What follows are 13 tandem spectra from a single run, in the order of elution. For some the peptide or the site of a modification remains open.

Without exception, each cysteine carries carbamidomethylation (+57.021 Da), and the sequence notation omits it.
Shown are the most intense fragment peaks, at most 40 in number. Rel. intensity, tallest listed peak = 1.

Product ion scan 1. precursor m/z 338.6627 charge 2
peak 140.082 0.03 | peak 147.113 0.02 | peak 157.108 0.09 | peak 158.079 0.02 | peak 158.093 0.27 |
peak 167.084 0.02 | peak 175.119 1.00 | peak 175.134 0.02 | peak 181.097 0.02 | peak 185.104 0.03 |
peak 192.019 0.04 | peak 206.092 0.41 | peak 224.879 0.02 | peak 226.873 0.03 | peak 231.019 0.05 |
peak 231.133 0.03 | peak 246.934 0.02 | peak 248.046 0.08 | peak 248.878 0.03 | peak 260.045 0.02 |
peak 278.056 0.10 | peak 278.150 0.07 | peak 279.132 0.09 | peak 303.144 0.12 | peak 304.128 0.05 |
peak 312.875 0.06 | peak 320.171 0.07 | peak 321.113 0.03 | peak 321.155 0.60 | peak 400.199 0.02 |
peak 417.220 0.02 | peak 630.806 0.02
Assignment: none found

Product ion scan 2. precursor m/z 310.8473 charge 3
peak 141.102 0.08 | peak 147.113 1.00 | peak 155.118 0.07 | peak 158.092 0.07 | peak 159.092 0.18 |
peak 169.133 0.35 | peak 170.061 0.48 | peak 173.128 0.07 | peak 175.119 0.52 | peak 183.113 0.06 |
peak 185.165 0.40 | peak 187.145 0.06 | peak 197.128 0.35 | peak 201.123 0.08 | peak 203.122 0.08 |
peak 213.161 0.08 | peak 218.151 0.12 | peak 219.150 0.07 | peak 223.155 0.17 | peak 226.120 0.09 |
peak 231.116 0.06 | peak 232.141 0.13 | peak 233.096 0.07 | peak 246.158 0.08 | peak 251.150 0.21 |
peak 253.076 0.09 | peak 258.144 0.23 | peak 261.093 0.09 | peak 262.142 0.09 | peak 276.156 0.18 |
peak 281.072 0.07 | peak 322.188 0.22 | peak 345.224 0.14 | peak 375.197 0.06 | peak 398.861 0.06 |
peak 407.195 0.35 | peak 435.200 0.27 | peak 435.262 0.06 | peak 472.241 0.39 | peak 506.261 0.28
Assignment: not identified

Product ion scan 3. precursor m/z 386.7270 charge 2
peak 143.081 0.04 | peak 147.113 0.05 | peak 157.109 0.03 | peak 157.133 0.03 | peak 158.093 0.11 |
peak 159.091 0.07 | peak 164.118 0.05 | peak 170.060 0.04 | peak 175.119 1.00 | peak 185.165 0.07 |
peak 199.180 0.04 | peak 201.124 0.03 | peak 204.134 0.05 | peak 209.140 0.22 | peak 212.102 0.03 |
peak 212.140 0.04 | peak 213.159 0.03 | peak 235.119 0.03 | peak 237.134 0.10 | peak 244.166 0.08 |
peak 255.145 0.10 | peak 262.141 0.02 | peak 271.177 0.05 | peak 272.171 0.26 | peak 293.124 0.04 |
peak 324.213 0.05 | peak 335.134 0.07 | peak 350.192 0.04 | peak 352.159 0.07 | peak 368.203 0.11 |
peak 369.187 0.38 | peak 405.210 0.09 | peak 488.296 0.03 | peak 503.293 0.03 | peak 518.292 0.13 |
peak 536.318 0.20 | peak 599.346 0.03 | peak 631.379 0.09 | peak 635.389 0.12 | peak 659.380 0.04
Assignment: unknown

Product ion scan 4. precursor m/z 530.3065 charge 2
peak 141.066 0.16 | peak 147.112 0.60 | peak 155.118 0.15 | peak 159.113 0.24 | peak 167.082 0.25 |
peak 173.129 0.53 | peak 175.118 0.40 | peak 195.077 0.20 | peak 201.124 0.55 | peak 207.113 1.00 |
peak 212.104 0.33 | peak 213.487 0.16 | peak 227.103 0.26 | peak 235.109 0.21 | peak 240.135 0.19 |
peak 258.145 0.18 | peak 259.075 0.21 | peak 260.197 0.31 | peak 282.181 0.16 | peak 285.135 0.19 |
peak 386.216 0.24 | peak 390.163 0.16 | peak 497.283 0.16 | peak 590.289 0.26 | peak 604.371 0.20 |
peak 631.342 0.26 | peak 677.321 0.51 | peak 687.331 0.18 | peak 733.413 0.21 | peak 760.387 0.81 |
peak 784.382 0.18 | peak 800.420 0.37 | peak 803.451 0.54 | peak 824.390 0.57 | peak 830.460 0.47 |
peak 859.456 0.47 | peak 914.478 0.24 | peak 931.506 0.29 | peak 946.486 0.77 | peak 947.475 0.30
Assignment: KQSVEDILK
Assignment confidence: 85%
Not ruled out: something unlisted (15%)
Elemental formula: C46H82N12O16
Precursor mass error: +1.2 ppm
Matched intensity: 20%
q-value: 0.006
Protein's organism: Rattus norvegicus
Stretches of unproven order: S3-D6
Assignments: y1 = 147.112 | y7 = 803.451 | b7 = 800.420 | y2 = 260.197 | y8 = 931.506 | y8-17 = 914.478 | b2-17 = 240.135 | b6 = 687.331
Likely also present: LSVEQNLEK, charge 2, m/z 530.29; its peaks: b2 = 201.124 | y5 = 631.342 | y6 = 760.387 | y7 = 859.456 | y8 = 946.486

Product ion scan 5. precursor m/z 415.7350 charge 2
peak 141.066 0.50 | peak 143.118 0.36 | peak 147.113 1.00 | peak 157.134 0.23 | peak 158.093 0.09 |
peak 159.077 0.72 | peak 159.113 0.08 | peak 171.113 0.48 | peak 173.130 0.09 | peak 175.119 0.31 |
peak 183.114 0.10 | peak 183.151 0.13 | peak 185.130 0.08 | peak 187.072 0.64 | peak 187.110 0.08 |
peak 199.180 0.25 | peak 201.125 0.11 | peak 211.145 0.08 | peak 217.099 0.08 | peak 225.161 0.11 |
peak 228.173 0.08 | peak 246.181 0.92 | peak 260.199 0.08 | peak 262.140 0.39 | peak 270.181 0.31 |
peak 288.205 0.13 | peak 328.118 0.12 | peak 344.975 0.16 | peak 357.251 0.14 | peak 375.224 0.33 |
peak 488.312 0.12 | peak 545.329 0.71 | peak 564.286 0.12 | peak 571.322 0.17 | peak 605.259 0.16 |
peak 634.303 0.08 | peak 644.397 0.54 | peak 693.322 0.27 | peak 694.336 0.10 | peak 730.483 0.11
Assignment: GEVGLLDK
Assignment confidence: 95%
Not ruled out: none
Elemental formula: C36H63N9O13
Precursor mass error: +1.1 ppm
Matched intensity: 53%
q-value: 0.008
Protein's organism: Rattus norvegicus
Stretches of unproven order: G1-E2
Assignments: y1 = 147.113 | a2 = 159.077 | y5 = 545.329 | b2 = 187.072 | y6 = 644.397 | internal GL = 171.113 | y2 = 262.140 | internal GL-28 = 143.118 | y3 = 375.224 | internal VGL = 270.181 | y4 = 488.312

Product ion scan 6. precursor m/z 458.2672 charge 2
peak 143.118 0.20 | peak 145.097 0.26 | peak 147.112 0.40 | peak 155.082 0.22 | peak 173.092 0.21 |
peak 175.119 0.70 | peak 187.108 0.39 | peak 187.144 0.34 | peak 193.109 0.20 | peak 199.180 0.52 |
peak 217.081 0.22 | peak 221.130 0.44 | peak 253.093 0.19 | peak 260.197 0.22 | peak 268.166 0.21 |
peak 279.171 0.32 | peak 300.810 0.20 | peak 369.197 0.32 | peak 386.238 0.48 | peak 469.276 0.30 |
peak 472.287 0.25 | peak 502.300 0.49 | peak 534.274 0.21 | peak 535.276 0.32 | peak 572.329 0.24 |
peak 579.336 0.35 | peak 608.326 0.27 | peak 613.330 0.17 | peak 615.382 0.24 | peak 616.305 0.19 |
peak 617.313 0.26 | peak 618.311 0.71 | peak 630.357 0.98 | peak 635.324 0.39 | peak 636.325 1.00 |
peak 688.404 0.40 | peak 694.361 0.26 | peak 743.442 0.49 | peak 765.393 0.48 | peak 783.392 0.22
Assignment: ATIQDVLR
Assignment confidence: 40%
Not ruled out: ATLQDVIR (40%); something unlisted (20%)
The sequence fits with Ile and with Leu.
Assignments under the best match: y5 = 630.357 | y1 = 175.119 | y6 = 743.442 | y4 = 502.300 | a2 = 145.097 | b2-18 = 155.082 | b2 = 173.092 | b3-18 = 268.166 | y5-17 = 613.330

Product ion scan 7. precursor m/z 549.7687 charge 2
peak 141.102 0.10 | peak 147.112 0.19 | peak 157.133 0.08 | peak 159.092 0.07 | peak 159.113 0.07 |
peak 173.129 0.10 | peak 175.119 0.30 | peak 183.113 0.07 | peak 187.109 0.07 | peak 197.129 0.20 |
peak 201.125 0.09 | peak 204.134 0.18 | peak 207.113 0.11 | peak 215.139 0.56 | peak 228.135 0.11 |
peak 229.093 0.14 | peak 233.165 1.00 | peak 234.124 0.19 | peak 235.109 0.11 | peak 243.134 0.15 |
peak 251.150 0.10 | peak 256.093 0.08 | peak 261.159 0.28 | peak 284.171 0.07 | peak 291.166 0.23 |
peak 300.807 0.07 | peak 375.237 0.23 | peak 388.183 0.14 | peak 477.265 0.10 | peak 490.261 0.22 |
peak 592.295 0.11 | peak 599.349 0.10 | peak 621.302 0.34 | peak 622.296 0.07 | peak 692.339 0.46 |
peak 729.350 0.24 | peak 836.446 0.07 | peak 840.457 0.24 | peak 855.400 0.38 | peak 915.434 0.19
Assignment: no peptide assigned

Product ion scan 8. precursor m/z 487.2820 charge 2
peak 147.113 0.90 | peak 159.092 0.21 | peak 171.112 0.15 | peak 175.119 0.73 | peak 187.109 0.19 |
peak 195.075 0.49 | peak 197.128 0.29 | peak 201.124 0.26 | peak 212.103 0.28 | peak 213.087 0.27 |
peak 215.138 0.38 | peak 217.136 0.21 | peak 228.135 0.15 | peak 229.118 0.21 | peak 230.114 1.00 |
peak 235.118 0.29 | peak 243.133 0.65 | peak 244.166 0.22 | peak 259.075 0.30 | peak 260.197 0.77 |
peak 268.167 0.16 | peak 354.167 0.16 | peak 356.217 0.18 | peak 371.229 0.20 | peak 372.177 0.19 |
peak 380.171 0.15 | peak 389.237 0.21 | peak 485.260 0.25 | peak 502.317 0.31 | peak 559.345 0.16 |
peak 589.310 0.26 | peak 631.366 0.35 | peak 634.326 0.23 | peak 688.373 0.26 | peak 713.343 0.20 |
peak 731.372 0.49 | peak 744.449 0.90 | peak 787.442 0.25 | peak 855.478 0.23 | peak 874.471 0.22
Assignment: TQLELELK
Assignment confidence: 95%
Not ruled out: none
Elemental formula: C43H76N10O15
Precursor mass error: +0.3 ppm
Matched intensity: 54%
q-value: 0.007
Stretches of unproven order: T1-Q2
Assignments: b2 = 230.114 | y1 = 147.113 | y6 = 744.449 | y2 = 260.197 | internal LE = 243.133 | internal LE-28 = 215.138 | y5 = 631.366 | y4 = 502.317 | b2-18 = 212.103 | b2-17 = 213.087 | internal LELE = 485.260 | y7-17 = 855.478 | y3 = 389.237 | y3-18 = 371.229 | internal ELE = 372.177 | internal LEL = 356.217 | internal ELE-18 = 354.167

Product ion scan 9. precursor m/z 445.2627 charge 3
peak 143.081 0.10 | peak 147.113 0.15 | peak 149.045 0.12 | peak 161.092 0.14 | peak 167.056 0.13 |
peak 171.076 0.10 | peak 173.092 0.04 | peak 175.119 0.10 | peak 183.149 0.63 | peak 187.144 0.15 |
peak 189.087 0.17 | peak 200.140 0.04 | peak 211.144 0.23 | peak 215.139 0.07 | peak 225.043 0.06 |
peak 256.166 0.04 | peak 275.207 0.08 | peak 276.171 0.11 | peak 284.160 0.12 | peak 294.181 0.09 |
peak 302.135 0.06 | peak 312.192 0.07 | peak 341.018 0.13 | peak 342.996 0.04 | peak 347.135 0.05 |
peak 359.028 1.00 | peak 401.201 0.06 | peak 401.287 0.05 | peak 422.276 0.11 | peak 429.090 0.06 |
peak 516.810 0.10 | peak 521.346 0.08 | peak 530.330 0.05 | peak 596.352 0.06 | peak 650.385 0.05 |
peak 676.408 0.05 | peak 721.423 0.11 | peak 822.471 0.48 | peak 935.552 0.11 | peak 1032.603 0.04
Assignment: TLQEVLEKVFK
Assignment confidence: 85%
Not ruled out: something unlisted (15%)
Elemental formula: C62H104N14O18
Precursor mass error: +0.7 ppm
Matched intensity: 13%
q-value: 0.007
Stretches of unproven order: T1-L2, Q3-L6, K8-V9
Assignments: a2 = 187.144 | y1 = 147.113 | y2-18 = 276.171 | y2 = 294.181 | y4 = 521.346 | b2 = 215.139 | y5 = 650.385

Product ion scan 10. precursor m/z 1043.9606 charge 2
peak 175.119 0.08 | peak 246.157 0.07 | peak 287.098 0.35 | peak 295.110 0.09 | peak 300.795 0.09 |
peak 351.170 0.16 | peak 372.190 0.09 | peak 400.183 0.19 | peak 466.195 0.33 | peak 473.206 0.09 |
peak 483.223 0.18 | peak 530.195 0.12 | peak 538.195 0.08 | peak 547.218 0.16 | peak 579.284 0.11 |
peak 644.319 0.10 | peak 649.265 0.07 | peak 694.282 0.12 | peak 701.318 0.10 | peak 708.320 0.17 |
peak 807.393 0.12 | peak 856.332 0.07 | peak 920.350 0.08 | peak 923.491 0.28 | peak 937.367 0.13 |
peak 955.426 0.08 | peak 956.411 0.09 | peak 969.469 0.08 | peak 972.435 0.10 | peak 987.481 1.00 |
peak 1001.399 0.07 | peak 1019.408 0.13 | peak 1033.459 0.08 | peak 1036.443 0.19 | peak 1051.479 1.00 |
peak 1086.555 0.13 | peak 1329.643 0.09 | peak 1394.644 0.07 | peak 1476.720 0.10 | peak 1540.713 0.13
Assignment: unknown

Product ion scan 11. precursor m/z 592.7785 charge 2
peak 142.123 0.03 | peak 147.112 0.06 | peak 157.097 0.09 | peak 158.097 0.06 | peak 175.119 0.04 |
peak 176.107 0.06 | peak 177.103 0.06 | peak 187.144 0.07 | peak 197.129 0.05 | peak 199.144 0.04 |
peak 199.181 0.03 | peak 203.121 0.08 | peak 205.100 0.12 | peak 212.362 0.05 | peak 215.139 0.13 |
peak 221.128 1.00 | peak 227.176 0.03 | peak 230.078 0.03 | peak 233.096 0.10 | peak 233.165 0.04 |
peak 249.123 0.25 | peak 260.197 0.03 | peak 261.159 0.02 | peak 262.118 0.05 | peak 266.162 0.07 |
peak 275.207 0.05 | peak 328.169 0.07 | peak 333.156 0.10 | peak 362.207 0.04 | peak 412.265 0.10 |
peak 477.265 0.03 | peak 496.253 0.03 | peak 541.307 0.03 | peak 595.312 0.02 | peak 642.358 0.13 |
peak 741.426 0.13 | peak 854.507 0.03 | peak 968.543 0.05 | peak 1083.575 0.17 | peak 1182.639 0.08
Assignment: none found

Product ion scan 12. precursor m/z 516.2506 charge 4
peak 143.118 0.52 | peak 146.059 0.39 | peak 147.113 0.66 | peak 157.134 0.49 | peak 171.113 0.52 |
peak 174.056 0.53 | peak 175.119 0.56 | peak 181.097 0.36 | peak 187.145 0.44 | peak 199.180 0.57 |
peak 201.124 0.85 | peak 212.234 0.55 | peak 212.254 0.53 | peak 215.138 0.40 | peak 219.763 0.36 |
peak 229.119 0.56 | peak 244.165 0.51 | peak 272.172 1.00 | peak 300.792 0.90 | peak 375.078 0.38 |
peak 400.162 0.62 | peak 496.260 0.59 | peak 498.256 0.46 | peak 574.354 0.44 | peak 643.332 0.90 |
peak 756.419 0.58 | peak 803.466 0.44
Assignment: no reliable match

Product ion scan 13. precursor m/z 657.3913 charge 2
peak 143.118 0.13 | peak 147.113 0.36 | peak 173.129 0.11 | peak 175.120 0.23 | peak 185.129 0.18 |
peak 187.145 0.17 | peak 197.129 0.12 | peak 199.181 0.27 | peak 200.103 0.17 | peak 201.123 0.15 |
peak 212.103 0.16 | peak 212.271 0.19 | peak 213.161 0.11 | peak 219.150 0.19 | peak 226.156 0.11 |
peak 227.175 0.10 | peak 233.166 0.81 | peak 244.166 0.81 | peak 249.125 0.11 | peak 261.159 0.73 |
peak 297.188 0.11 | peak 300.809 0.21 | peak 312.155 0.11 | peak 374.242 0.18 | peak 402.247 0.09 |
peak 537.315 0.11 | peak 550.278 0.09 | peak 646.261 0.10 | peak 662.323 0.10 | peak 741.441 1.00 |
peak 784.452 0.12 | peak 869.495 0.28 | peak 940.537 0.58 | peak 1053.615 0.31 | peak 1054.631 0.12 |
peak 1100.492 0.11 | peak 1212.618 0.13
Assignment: IFIAQPAWVLR
Assignment confidence: 85%
Not ruled out: something unlisted (15%)
Elemental formula: C65H100N16O13
Precursor mass error: +1.9 ppm
Matched intensity: 51%
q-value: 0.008
Protein's organism: Rattus norvegicus
Stretches of unproven order: I1-F2, Q5-A7, W8-L10
Assignments: b7 = 741.441 | a2 = 233.166 | b2 = 261.159 | y8 = 940.537 | y9 = 1053.615 | y7 = 869.495 | y1 = 175.120 | b3 = 374.242 | internal IA = 185.129 | internal AQ = 200.103 | internal VL = 213.161

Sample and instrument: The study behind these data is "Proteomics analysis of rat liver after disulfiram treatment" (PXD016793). Sample: Rattus norvegicus. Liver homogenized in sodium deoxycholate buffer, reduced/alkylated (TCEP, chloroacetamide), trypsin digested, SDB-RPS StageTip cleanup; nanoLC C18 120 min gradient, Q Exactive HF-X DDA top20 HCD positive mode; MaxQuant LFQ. Sample conditions: strain: Sprague-Dawley; material: liver; treatment: none (standard diet alone); dose: 0 mg/kg body weight; medium: standard diet; time: 12 weeks. Protease for the digest: trypsin. Fragmentation was done with HCD.